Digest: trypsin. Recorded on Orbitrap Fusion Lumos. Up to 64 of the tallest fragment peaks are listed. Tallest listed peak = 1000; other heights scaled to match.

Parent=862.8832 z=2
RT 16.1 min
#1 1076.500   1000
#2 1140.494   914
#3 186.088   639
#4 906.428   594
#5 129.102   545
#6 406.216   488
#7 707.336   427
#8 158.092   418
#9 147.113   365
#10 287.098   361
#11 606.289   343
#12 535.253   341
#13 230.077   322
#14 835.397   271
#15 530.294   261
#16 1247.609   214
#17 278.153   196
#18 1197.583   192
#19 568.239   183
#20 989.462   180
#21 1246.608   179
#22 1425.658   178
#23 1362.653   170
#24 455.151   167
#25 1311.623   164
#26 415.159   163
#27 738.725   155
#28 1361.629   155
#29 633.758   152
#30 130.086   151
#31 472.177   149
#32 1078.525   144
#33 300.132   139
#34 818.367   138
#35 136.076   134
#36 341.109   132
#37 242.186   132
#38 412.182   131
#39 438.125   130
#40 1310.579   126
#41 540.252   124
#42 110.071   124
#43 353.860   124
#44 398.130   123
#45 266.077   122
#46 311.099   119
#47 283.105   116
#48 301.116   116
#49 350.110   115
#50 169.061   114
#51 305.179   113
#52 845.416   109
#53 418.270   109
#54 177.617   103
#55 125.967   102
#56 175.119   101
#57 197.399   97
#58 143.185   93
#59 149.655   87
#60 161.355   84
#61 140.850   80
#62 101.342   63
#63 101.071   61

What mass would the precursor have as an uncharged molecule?
Evaluating 2 × (m/z − 1.00728) gives 1723.752 Da.

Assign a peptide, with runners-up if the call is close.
{"NANDGISM[+15.9949]AQTAEGAMK": "99%"}

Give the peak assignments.
immonium Q	101.07
y1-H2O	129.10
y1-NH3	130.09
y1	147.11
a2	158.09
b2-NH3	169.06
b2	186.09
internal ND	230.08
y2	278.15
b3-NH3	283.11
internal NDG	287.10
b3	300.13
internal AND	301.12
b4-NH3	398.13
y4	406.22
b4	415.16
b5-NH3	455.15
b5	472.18
y5	535.25
b6-NH3	568.24
y6	606.29
y7	707.34
y8-NH3	818.37
y8	835.40
y9	906.43
y11-CH4SO	1076.50
y11	1140.49
y13-CH4SO	1246.61
y13-CH4SO iso1	1247.61
y14-CH4SO	1361.63
y14	1425.66

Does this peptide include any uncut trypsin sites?
None present.

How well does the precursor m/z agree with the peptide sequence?
Calc. m/z 862.8825, error +0.8 ppm.